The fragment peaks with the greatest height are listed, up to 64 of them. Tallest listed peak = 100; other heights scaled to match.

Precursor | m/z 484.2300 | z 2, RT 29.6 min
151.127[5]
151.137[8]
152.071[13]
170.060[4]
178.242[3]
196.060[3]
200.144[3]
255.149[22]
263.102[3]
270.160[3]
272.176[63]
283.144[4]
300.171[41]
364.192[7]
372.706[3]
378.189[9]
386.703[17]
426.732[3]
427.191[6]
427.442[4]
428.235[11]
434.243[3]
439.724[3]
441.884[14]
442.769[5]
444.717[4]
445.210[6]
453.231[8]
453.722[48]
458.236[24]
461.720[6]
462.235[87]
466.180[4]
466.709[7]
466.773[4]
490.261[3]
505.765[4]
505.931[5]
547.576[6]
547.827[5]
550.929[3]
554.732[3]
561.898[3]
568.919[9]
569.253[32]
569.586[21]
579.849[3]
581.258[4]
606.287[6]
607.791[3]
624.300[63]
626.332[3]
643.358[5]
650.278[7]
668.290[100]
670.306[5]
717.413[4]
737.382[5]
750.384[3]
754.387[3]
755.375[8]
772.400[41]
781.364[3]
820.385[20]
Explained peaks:
| m/z | ion |
|---|---|
| 272.176 | a2 |
| 300.171 | b2 |
| 581.258 | y6 |
| 650.278 | y7-H2O |
| 668.290 | y7 |
| 781.364 | y8 |
Best hit: WLSDGSGVF 0.90
PTMs: none; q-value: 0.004; Protein match: Heat shock protein 75 kDa, mitochondrial (TRAP1, Q12931); Organism: Homo sapiens; Measured neutral mass: 966.445 Da; Stretches of unproven order: D4-F9

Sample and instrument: Species sampled: Homo sapiens. The sample: material: CD34-enriched hematopoietic progenitor cells from mobilized blood; clinical group: benign (no hematological malignancy); extract: HLA class I peptides (W6/32 immunoaffinity); method: nano-LC-MS/MS, Orbitrap Fusion Lumos, CID, positive. Keep in mind that nobody digested this sample with a protease before measuring it. Acquired with CID fragmentation.